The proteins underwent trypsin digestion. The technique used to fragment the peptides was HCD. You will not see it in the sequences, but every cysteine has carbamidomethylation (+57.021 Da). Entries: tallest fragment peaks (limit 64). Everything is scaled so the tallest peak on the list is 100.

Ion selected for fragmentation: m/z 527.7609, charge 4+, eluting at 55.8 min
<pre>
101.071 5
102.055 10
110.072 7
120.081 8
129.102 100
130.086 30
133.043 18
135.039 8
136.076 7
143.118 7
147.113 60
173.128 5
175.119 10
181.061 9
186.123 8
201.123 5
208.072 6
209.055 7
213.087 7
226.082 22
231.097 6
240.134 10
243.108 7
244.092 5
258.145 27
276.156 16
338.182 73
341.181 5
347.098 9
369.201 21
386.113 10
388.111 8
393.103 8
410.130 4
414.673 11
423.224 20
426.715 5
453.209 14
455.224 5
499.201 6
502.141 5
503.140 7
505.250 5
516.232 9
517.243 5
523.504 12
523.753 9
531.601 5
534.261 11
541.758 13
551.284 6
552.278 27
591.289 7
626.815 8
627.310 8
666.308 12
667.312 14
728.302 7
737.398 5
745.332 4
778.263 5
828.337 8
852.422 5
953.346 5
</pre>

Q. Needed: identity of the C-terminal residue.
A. Arginine (R).

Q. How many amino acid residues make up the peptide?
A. Residues: 18.

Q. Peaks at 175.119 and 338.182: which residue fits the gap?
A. That is a gap of 163.063, so it matches tyrosine (Y) (residue mass 163.063).

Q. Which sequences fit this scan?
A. KEEEPDKAVTEDGKVDYR
Match confidence: 99%

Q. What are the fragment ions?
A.
338.18	y2
258.15	b2
552.28	y4
369.20	y6^2+
453.21	y3
541.76	y9^2+
523.50	precursor-NH3^4+
534.26	y4-H2O
175.12	y1
102.06	Imm-E
240.13	b2-H2O
523.75	precursor-NH3^4+ iso1
516.23	b4
626.82	y11^2+
136.08	Imm-Y
728.30	b6
591.29	y10^2+
499.20	b4-NH3
531.60	y14^3+
341.18	int. PDK
852.42	y7
737.40	y6
426.72	y7^2+
455.22	b8-H2O^2+
505.25	b9-NH3^2+

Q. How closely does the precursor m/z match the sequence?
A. +3.6 ppm, based on a calculated m/z of 527.7590.

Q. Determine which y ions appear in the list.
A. y1, y2, y3, y4, y6, y7, y9, y10, y11 and y14.

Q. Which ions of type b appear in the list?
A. b2, b4 and b6.